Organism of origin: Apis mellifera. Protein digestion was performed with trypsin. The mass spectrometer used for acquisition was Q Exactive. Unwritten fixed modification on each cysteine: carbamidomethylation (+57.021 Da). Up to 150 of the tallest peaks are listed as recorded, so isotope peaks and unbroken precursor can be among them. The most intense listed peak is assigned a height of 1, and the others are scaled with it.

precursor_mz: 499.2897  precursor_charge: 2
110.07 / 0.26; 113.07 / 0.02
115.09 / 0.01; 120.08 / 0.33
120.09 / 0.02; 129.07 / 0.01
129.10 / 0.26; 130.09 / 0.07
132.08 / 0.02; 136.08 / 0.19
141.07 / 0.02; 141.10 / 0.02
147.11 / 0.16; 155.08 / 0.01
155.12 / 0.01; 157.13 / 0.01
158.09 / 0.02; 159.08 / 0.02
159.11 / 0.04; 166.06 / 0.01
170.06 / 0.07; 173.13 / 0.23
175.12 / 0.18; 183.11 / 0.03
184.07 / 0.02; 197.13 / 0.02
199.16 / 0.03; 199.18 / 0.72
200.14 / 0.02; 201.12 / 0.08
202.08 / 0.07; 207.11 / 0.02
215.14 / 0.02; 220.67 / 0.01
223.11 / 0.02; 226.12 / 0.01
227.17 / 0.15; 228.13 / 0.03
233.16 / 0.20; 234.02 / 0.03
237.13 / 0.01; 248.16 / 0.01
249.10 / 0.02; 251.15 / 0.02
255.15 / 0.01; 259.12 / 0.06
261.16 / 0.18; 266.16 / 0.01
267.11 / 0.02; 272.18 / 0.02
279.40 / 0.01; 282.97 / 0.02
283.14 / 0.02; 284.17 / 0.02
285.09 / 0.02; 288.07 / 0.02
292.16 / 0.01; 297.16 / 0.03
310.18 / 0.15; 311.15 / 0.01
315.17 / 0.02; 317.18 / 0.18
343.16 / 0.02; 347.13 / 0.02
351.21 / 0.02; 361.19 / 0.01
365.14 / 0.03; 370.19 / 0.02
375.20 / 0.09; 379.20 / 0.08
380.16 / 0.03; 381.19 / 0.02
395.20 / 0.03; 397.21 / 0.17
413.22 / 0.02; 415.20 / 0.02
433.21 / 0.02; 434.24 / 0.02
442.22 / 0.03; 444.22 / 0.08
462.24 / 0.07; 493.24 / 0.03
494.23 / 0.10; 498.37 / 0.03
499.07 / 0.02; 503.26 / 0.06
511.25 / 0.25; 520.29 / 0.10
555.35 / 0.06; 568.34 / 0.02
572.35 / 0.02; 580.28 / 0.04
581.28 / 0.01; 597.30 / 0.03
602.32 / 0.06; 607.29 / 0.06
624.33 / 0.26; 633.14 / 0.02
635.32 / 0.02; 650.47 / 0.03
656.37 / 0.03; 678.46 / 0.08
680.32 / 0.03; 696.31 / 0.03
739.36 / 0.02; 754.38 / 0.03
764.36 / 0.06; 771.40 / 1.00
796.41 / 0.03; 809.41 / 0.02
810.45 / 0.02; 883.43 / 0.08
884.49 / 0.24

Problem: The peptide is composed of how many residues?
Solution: 8 residues long.

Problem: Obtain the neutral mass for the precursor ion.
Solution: The calculation (m/z − 1.00728) × 2 returns 996.565 Da.

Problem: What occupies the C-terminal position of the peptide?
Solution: K, lysine.

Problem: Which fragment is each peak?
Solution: 120.08: immonium F, 129.10: y1-H2O, 130.09: y1-NH3, 136.08: immonium Y, 147.11: y1, 184.07: NS-H2O internal, 199.18: a2, 200.14: LN-CO internal, 202.08: NS internal, 227.17: b2, 228.13: LN internal, 233.16: IF-CO internal, 261.16: IF internal, 292.16: y2-H2O, 297.16: LNS-H2O internal, 310.18: y2, 315.17: LNS internal, 347.13: NSY-H2O internal, 365.14: NSY internal, 375.20: FLN internal, 379.20: y3-H2O, 397.21: y3, 434.24: y7-NH3^2, 462.24: FLNS internal, 493.24: y4-H2O, 494.23: y4-NH3, 511.25: y4, 624.33: y5, 754.38: y6-NH3, 771.40: y6, 884.49: y7

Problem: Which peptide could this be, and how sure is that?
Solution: IIFLNSYK
Estimated confidence: 99%

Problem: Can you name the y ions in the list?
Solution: y1, y2, y3, y4, y5, y6 and y7.

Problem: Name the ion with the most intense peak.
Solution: The peak at m/z 771.40 is y6: the last 6 residues (FLNSYK), charge 1+.

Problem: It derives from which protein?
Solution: V-type proton ATPase subunit a (LOC727630, A0A7M7SQF7), residues 534 to 541 (shared; other genes: 1).

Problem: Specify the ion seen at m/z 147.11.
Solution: The ion observed at m/z 147.11 is y1. It represents the last residue (K), charge 1+.